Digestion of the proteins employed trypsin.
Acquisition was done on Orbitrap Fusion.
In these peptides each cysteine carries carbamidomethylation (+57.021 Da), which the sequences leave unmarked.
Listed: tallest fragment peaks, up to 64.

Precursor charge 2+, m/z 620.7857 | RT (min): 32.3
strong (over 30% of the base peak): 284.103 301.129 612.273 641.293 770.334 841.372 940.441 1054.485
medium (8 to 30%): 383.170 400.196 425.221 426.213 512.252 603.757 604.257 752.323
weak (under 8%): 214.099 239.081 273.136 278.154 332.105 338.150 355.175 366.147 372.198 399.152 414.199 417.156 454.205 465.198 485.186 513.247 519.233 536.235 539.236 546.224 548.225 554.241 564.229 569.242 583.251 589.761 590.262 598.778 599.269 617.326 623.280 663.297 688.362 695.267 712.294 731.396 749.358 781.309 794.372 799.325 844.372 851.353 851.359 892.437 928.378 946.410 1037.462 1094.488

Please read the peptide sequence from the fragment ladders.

At charge 2+, a precursor m/z of 620.7857 gives a neutral mass of 1239.557 Da.

Series: y; read from: C-terminus; start: water plus a proton (19.018):
y2 278.154: +259.136 = a gap (could be K + M, in either order)
y3 425.221: +147.067 = F
y4 512.252: +87.031 = S
y5 641.293: +129.041 = E
y6 770.334: +129.041 = E
y7 841.372: +71.038 = A
y8 940.441: +99.069 = V
y9 1054.485: +114.044 = N
Step from the final y ion to the whole peptide (MH+): 186.08 = W

Here is the b series, read from the N-terminus and starting from a proton (1.007):
b2 301.129: +300.122 = a gap (could be H + Y, or N + W, in either order)
b3 400.196: +99.067 = V

These singly charged ions give only part of the sequence: WNVAEESF<259.136>.

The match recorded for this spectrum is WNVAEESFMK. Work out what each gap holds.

Gap 259.136 -> MK (259.135)
Calculated mass 1239.559 Da; observed 1239.557 Da.

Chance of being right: 99%
Peaks accounted for: 841.372 -> y(7), 940.441 -> y(8), 770.334 -> y(6), 301.129 -> b(2), 612.273 -> parent-NH3++, 641.293 -> y(5), 1054.485 -> y(9), 284.103 -> b(2)-NH3, 400.196 -> b(3), 512.252 -> y(4), 425.221 -> y(3), 752.323 -> y(6)-H2O, 383.170 -> b(3)-NH3, 278.154 -> y(2), 583.251 -> b(5)-NH3, 366.147 -> internal SFM, 1037.462 -> y(9)-NH3, 454.205 -> b(4)-NH3, 623.280 -> y(5)-H2O, 799.325 -> b(7)-NH3, 414.199 -> internal NVAE, 372.198 -> a(3), 712.294 -> b(6)-NH3, 273.136 -> a(2), 519.233 -> y(9)-NH3++